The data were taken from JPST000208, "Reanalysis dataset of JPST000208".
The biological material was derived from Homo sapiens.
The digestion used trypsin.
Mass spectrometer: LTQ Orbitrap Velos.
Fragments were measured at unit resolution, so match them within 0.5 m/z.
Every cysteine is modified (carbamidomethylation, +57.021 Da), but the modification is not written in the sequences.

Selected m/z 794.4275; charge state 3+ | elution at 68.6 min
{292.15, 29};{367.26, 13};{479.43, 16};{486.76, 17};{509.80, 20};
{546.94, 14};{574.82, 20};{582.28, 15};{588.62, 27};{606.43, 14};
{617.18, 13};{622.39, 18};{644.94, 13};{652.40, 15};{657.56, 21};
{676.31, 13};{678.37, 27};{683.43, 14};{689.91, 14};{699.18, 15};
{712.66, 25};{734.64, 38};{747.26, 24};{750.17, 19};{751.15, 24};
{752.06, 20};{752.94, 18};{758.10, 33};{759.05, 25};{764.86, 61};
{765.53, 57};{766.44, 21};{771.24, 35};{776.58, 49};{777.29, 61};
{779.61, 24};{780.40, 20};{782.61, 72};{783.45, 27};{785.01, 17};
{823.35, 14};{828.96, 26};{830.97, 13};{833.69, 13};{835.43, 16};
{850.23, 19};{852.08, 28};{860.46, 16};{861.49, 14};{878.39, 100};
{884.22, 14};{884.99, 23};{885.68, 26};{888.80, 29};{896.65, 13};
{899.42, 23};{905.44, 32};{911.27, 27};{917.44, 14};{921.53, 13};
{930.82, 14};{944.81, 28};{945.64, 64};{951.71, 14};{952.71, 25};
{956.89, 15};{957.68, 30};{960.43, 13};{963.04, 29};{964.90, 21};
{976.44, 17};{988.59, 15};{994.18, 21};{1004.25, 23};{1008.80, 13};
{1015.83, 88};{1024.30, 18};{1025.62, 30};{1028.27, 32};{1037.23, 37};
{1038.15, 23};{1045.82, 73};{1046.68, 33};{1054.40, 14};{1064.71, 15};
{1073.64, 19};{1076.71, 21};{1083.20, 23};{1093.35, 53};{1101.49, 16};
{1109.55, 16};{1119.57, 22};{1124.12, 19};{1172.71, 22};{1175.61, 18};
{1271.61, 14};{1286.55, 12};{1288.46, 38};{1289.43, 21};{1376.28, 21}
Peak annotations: 292.15 (b2); 644.94 (b11++); 678.37 (y7); 747.26 (y8-H2O); 764.86 (b21+++); 765.53 (y8); 766.44 (y8 M+1); 782.61 (y15++); 878.39 (y9); 896.65 (y17++); 1025.62 (b18++); 1045.82 (y20++); 1093.35 (y11); 1109.55 (y21++); 1175.61 (b10); 1288.46 (b11); 1289.43 (b11 M+1)
Best match: YQSNPKVMNLISKLSAKFGGQA
Estimated confidence: almost certain
Molecular formula: C106H173N29O31S
Mass error: +1.4 ppm
Share of listed intensity explained: 26%
Order not shown by the fragments: S3-P5, K6-V7, M8-L10, S12-K13, A16-F18, G19-Q21